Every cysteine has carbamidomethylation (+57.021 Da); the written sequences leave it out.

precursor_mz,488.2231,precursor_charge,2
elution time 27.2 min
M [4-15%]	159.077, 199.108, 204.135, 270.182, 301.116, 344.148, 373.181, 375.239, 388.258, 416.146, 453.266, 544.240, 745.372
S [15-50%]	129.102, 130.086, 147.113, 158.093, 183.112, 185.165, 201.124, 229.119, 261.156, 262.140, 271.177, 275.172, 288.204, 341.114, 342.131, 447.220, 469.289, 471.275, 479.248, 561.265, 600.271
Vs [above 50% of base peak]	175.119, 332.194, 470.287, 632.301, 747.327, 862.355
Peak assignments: 147.113: y1+, 204.135: y2+, 261.156: y3+, 332.194: y4+, 447.220: y5+, 561.265: y6+, 632.301: y7+, 747.327: y8+, 862.355: y9+, 229.119: b2+, 344.148: b3+, 129.102: y1-H2O+, 130.086: y1-NH3+, 544.240: y6-NH3+, 201.124: a2+, 301.116: DAN internal
Candidate: LDDANDAGGK
Assignment confidence: 99%
PTMs: none
Elemental formula: C38H62N12O18
Calculated mass: 974.4305 Da
Share of listed intensity explained: 52%
Bond coverage: 9 of 9
Organism: Homo sapiens
Observed mass: 974.432 Da

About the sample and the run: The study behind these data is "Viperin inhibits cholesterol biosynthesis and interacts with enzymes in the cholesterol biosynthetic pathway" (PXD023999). Organism(s): Homo sapiens. Recorded for this sample: strain: HEK293T; material: cells; genotype: 3x-FLAG-viperin overexpression; treatment: anti-FLAG pull-down; extract: anti-FLAG immunoprecipitation. Protein digestion was performed with trypsin. Data were collected with HCD fragmentation on Orbitrap Fusion.